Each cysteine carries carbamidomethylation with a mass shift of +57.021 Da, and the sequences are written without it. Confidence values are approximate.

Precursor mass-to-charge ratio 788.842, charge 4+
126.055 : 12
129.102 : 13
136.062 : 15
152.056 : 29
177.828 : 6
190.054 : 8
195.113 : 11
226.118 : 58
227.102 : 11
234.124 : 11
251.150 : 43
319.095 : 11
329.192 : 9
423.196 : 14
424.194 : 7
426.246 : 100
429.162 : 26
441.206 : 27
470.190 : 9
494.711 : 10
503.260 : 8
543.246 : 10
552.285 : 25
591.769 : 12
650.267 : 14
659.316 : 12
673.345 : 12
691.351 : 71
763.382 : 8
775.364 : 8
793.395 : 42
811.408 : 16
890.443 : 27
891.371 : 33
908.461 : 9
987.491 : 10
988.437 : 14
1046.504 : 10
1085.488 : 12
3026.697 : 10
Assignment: IHPQSQPQEDTS(+79.97)PESDIPPPPNSS(+79.97)PPGR with an M+1 precursor - 0.55; else IHPQSQPQEDTS(+79.97)PESDIPPPPNS(+79.97)SPPGR with an M+1 precursor - 0.15; else IHPQSQPQEDTSPES(+79.97)DIPPPPNSS(+79.97)PPGR with an M+1 precursor - 0.10; else IHPQSQPQEDT(+79.97)SPESDIPPPPNSS(+79.97)PPGR with an M+1 precursor - 0.05; else something else - 0.15
These differ only in where the modification sits.
Protein match: Neutrophil cytosol factor 2 (Ncf2, O70145)
Protein positions: 301-328
Observed mass: 3151.339 Da (M+1 peak)
Peak assignments (top candidate): 195.113 -> internal PP, 226.118 -> internal PQ, 227.102 -> internal PE, 251.150 -> b2, 329.192 -> y3, 426.246 -> y4, 429.162 -> internal PESD, 441.206 -> internal PQSQ, 470.190 -> internal PQED, 494.711 -> y9++, 503.260 -> internal PPPPN, 543.246 -> y10++, 591.769 -> y11++, 673.345 -> b6-H2O, 691.351 -> b6, 793.395 -> y8-H3PO4, 890.443 -> y9-H3PO4, 891.371 -> y8, 987.491 -> y10-H3PO4, 988.437 -> y9, 1085.488 -> y10

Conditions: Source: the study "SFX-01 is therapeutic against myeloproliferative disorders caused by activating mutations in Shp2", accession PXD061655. Source species: Mus musculus. CD11b+ bone marrow cells lysed in 8 M urea with phosphatase inhibitors; 110 µg protein trypsin-digested; desalting and TiO2 phosphopeptide enrichment on AssayMAP Bravo; nanoLC (60 min gradient) on Q Exactive Plus, data-dependent top15. Recorded for this sample: material: CD11b+ myeloid bone marrow cells; genotype: Ptpn11 D61G heterozygous; time: 2 h; medium: serum-free medium; extract: TiO2-enriched phosphopeptides. The protease used was trypsin.